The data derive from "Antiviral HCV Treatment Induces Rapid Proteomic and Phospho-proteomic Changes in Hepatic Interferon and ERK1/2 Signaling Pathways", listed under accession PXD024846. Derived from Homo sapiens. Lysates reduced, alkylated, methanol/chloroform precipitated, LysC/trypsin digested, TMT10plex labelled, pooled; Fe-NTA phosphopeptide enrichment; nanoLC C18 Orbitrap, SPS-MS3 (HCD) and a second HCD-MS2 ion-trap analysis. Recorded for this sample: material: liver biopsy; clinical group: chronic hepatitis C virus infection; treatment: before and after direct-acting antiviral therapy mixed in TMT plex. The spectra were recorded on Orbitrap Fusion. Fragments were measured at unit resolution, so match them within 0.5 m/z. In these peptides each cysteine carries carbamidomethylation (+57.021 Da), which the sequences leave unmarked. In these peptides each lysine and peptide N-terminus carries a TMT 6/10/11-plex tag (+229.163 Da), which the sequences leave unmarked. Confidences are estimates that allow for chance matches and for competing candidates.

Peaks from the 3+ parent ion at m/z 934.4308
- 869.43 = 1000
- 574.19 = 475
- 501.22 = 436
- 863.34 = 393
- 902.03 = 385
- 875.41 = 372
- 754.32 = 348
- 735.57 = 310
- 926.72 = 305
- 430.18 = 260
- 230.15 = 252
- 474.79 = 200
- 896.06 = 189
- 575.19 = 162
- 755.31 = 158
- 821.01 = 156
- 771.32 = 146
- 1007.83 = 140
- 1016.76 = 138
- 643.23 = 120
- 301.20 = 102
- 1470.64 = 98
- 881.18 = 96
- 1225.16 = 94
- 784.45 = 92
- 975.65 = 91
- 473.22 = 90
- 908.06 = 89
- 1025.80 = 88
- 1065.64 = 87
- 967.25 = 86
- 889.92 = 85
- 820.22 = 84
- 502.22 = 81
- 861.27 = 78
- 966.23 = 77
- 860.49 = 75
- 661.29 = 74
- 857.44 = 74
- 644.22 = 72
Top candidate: AEAPSS(ph)PDVAPAGKEDS(ph)PSASGR [65%] or AEAPS(ph)SPDVAPAGKEDS(ph)PSASGR [30%]
From protein: PHD and RING finger domain-containing protein 1 (PHRF1, Q9P1Y6)
Species: Homo sapiens
Peak labels (top candidate): b1 301.20, b2 430.18, a3 473.22, b3 501.22, b3 isotope 502.22, y6 574.19, y6 isotope 575.19, y7-H3PO4 643.23, b6-H3PO4 754.32, b6-H3PO4 isotope 755.31, y14-H3PO4++ 771.32, y13++ 784.45, y14++ or y15-H3PO4++ 820.22, y15++ 869.43, precursor-H3PO4+++ 902.03, y16++ or y17-H3PO4++ 926.72, y9-H2O 967.25, y17++ 975.65, b17-H3PO4++ 1065.64, y12 1470.64